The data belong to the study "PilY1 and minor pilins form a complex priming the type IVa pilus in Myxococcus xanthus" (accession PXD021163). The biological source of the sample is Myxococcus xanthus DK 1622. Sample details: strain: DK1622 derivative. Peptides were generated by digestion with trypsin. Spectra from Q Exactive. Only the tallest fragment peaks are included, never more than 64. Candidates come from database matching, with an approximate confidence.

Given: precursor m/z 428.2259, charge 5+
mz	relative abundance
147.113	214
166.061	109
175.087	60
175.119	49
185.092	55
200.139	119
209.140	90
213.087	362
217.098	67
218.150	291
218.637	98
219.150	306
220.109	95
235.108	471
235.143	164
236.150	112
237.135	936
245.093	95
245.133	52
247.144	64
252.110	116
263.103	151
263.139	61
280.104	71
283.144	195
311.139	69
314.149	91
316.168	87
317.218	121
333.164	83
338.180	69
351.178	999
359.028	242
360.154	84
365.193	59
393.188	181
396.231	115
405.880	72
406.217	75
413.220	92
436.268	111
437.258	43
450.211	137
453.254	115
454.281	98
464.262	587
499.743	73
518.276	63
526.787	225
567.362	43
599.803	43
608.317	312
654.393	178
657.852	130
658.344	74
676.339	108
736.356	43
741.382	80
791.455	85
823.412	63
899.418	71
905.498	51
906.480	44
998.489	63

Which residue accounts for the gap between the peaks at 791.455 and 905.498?
The spacing comes out at 114.043. That corresponds to asparagine (N), residue mass 114.043.

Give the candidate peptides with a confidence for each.
VHNLPDFVYFNHSIHVAK
How sure: confident
Next best: none found

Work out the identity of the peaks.
* 147.113 = y(1)
* 185.092 = internal PD-CO
* 200.139 = y(2)-H2O
* 209.140 = a(2)
* 213.087 = internal PD
* 218.150 = y(2)
* 219.150 = internal FV-CO
* 235.108 = internal DF-CO
* 235.143 = internal VY-CO
* 237.135 = b(2)
* 247.144 = internal FV
* 252.110 = internal HN
* 263.103 = internal DF
* 263.139 = internal VY
* 283.144 = internal YF-CO
* 311.139 = internal YF
* 317.218 = y(3)
* 333.164 = b(3)-H2O
* 338.180 = internal HSI
* 351.178 = b(3)
* 360.154 = internal PDF
* 365.193 = internal HNL
* 396.231 = y(7)^2
* 405.880 = y(10)^3
* 406.217 = y(10)^3+i
* 436.268 = y(4)-H2O
* 453.254 = y(8)^2
* 454.281 = y(4)
* 464.262 = b(4)
* 518.276 = y(9)-NH3^2
* 526.787 = y(9)^2
* 567.362 = y(5)
* 599.803 = y(10)-NH3^2
* 608.317 = y(10)^2
* 654.393 = y(6)
* 657.852 = y(11)^2
* 676.339 = b(6)
* 791.455 = y(7)
* 823.412 = b(7)
* 905.498 = y(8)

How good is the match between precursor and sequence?
Theoretical m/z = 428.2254, thus error = +1.2 ppm.

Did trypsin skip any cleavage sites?
It has none.

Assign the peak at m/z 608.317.
The ion y(10)^2 gives the peak at m/z 608.317; it corresponds to the last 10 residues (YFNHSIHVAK), charge 2+.